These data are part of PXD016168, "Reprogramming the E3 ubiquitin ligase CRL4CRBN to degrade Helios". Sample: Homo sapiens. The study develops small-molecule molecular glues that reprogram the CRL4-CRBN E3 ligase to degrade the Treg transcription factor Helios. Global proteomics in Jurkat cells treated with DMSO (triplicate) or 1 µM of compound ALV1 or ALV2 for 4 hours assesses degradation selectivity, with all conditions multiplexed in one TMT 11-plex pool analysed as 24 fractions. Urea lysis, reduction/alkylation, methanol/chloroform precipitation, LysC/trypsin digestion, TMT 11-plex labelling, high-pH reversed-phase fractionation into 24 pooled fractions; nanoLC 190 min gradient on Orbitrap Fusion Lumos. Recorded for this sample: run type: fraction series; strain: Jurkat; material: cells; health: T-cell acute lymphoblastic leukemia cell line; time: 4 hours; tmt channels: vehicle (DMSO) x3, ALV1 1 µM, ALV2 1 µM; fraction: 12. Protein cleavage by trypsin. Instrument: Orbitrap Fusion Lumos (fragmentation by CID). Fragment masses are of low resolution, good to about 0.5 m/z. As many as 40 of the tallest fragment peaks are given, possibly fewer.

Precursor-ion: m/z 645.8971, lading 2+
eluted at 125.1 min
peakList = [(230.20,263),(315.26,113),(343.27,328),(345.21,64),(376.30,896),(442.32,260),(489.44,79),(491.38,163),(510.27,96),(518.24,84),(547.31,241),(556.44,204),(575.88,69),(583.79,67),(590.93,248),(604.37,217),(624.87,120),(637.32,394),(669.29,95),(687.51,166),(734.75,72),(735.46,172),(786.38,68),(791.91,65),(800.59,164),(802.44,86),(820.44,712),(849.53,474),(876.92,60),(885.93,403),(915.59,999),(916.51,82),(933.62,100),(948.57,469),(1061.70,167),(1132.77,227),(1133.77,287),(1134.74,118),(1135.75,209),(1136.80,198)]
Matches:
  [TMT6plex]-LVNMLDK[TMT6plex]: 50%
  [TMT6plex]-IVNMLDK[TMT6plex]: 50%
Measured neutral mass: 1289.780 Da
Labelled peaks (top candidate):
- 315.26: a1
- 343.27: b1
- 376.30: y1
- 442.32: b2
- 491.38: y2
- 556.44: b3
- 604.37: y3
- 637.32: precursor-H2O(2+)
- 687.51: b4
- 735.46: y4
- 800.59: b5
- 849.53: y5
- 915.59: b6
- 916.51: b6 isotope
- 948.57: y6